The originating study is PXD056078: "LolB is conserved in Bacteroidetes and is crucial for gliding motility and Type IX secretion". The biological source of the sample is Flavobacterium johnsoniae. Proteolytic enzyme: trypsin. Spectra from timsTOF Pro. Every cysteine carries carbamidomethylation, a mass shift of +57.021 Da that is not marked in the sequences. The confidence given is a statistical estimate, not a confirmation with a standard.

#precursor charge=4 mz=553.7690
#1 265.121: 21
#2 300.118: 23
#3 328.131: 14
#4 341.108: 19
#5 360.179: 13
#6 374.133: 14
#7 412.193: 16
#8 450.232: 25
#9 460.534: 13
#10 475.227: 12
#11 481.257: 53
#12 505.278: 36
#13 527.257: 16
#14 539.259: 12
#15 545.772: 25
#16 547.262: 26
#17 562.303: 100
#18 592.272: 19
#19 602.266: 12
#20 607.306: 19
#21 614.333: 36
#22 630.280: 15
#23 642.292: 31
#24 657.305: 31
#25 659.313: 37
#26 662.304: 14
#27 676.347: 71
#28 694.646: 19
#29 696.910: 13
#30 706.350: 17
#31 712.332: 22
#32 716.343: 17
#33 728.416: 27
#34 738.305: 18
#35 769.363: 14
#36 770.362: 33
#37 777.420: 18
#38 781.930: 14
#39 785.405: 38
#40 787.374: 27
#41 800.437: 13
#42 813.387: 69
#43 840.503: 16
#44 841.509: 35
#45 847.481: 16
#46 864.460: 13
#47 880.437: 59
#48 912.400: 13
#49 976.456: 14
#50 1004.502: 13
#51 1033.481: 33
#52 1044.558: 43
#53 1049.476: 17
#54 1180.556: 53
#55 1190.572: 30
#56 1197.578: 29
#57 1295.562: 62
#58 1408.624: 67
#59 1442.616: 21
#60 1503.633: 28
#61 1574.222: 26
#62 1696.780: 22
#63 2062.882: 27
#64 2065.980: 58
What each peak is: 505.278 y4 | 562.303 y5 +G | 676.347 y6 +N | 712.332 y12++ | 475.227 y12+++ | 2065.980 b18 | 1033.481 b18++ | 659.313 y6-NH3 | 787.374 y7-NH3 | 1049.476 y9-NH3 | 300.118 int PSD
Candidate: IPSDKFTHYGFDQNGMNLK 90%
PTMs: none | Elemental formula: C99H146N26O30S | Monoisotopic mass: 2211.0419 Da | Mass error: +2.3 ppm | Share of listed intensity explained: 25% | Bonds covered: 5 of 18 | From protein: Aminopeptidase (SAMN05444388_11423, A0A1M5UJM0) | Taxon: Flavobacterium johnsoniae | Precursor neutral mass: 2211.047 Da | Order not shown by the fragments: I1-T7, H8-Q13, M16-L18